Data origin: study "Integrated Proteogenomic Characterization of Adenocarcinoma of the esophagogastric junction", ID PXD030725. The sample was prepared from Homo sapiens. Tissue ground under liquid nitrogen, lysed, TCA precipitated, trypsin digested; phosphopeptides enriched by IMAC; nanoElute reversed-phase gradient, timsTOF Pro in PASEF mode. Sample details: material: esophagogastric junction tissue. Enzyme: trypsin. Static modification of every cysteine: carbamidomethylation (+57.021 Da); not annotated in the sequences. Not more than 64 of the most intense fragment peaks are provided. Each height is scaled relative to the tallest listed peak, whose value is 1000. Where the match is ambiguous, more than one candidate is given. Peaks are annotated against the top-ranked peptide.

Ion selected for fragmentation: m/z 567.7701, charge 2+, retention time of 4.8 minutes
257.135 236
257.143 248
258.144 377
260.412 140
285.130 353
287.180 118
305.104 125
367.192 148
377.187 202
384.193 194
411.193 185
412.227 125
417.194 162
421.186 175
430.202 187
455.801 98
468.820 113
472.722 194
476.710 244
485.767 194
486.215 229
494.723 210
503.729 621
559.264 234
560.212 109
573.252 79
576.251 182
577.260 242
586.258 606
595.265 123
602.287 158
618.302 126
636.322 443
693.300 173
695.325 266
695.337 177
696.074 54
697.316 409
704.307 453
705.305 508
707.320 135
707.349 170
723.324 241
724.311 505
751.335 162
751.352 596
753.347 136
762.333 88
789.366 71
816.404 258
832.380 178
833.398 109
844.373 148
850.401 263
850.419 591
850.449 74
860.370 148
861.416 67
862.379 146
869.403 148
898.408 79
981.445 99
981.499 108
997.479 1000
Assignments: 412.227 is y_3; 636.322 is y_5; 751.352 is y_6; 850.419 is y_7; 997.479 is y_8; 285.130 is b_2; 586.258 is b_5; 723.324 is b_6; 860.370 is b_7; 494.723 is b_8^2; 258.144 is y_2-NH3; 618.302 is y_5-H2O; 833.398 is y_7-NH3; 417.194 is y_7-NH3^2; 705.305 is b_6-H2O; 486.215 is b_8-NH3^2; 257.143 is a_2; 695.325 is a_6; 832.380 is a_7; 559.264 is precursor-NH3^2
Top hit: HFVDSHHQK (confident, 99%)
Modifications: none; Formula: C50H71N17O14; Monoisotopic mass: 1133.5366 Da; Mass error: -9.7 ppm; Explained intensity: 46%; Source protein: Staphylococcal nuclease domain-containing protein 1 (SND1, Q7KZF4); Position in protein: 185-193; Organism: Homo sapiens; Precursor neutral mass: 1133.526 Da